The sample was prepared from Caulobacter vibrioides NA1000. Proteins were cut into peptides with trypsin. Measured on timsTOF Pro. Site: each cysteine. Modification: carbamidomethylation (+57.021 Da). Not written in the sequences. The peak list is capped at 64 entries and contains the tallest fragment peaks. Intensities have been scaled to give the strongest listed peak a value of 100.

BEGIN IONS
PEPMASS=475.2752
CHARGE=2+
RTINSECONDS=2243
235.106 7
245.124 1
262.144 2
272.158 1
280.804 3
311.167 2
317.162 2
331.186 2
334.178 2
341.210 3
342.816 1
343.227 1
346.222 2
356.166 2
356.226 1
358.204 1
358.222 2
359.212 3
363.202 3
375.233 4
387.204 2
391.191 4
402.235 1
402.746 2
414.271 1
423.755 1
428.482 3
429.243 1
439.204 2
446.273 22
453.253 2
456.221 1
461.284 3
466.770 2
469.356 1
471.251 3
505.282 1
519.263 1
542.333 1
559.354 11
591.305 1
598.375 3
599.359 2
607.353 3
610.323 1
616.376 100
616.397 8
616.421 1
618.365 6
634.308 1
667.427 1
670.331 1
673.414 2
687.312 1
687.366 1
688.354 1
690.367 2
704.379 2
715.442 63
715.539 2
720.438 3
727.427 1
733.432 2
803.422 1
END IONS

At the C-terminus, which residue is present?
Arginine (R)

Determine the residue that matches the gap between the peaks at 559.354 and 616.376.
A gap of 57.022 fits glycine (G), residue mass 57.021.

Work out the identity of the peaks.
616.376 = y6 | 715.442 = y7 | 446.273 = y4 | 559.354 = y5 | 235.106 = b2 | 391.191 = b4 | 375.233 = y3 | 363.202 = a4 | 598.375 = y6-H2O | 599.359 = y6-NH3 | 358.222 = y7++ | 334.178 = b3 | 466.770 = p-NH3++ | 272.158 = internal ALS | 245.124 = y2-NH3 | 358.204 = y3-NH3 | 429.243 = y4-NH3 | 542.333 = y5-NH3

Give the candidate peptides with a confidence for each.
SFVGLALSR (prob. 99%)

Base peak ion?
What appears at m/z 616.376 is y6, namely the last 6 residues (GLALSR), charge 1+.

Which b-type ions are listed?
b2, b3 and b4.

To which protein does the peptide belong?
TonB-dependent receptor (CCNA_00214, A0A0H3C421), residues 448 to 456.

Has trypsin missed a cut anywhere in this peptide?
Count: 0.